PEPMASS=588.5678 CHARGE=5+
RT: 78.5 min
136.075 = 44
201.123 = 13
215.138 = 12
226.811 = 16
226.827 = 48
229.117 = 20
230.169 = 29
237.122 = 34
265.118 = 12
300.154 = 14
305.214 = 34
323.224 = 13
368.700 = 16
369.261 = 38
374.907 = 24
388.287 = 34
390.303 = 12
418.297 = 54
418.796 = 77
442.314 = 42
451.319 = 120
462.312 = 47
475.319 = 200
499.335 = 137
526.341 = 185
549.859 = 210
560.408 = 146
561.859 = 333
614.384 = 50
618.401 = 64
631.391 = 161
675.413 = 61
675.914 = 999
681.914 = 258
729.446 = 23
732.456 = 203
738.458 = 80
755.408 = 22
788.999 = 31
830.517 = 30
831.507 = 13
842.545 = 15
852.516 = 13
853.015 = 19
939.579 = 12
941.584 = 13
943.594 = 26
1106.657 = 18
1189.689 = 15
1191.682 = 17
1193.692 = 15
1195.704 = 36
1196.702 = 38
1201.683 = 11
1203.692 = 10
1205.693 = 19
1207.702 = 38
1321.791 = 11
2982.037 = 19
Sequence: (+304.21)-K(+304.21)VSQALDILTYTNK(+304.21)K(+304.21)
Est. probability: 99%
Modifications: a TMTpro tag on the N-terminus, a TMTpro tag on K1, a TMTpro tag on K14 and a TMTpro tag on K15
Elemental formula: C109[13C]28H232N24[15N]8O36
Error: +0.6 ppm
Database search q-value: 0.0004
Fragment ions: 136.075 = immonium Y, 201.123 = internal LD-CO, 215.138 = internal LT, 229.117 = internal LD, 237.122 = internal TY-CO, 265.118 = internal TY, 300.154 = internal ALD, 305.214 = whole tag, 369.261 = b1++, 418.796 = b2++, 442.314 = y2++, 451.319 = y1, 462.312 = b3++, 499.335 = y3++, 526.341 = b4++, 549.859 = y4++, 561.859 = b5++, 618.401 = b6++, 631.391 = y5++, 675.914 = b7++, 681.914 = y6++, 729.446 = y7-H2O++, 732.456 = b8++, 738.458 = y7++, 788.999 = b9++, 830.517 = b10-H2O++, 852.516 = y9++, 853.015 = y9++ M+1

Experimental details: Peptides were generated by digestion with trypsin. Instrument of acquisition: Orbitrap Fusion Lumos.